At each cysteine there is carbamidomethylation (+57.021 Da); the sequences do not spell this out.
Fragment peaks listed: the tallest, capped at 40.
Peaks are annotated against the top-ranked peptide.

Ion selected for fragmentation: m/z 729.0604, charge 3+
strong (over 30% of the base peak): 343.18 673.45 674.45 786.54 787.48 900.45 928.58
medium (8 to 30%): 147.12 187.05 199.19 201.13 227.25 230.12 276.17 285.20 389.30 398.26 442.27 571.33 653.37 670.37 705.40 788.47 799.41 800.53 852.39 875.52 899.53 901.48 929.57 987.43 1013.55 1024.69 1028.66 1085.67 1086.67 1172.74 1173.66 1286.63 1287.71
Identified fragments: [(147.12, "y1"), (276.17, "y2"), (389.30, "y3"), (673.45, "y6"), (786.54, "y7"), (899.53, "y8"), (1028.66, "y9"), (1085.67, "y10"), (1172.74, "y11"), (227.25, "b2"), (571.33, "b5"), (670.37, "b6"), (900.45, "b8"), (1013.55, "b9"), (1286.63, "b12"), (653.37, "b6-NH3"), (199.19, "a2"), (674.45, "y6 iso1"), (787.48, "y7 iso1"), (901.48, "b8 iso1"), (1287.71, "b12 iso1")]
Call: ILETNVDDISGEILGNLIEK
Chance of being right: 99%
Other candidates: nothing close
PTMs: none
Chemical formula: C95H161N23O35
Theoretical neutral mass: 2184.1525 Da
Matched intensity: 62%
Bond coverage: 13 of 19
Source protein: Nickel pincer cofactor biosynthesis protein LarC (Nmar_0339, A9A451)
Location: 262-281
Species: Nitrosopumilus maritimus
Measured neutral mass: 2184.159 Da

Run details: Sampled organism(s): Nitrosopumilus maritimus SCM1. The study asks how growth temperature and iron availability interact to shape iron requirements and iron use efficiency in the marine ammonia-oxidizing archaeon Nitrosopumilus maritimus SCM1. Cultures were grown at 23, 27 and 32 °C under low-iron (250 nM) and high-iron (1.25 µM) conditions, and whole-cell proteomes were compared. The proteins underwent trypsin digestion. The spectra were recorded on Orbitrap Fusion. Fragment tolerance: 0.5 m/z.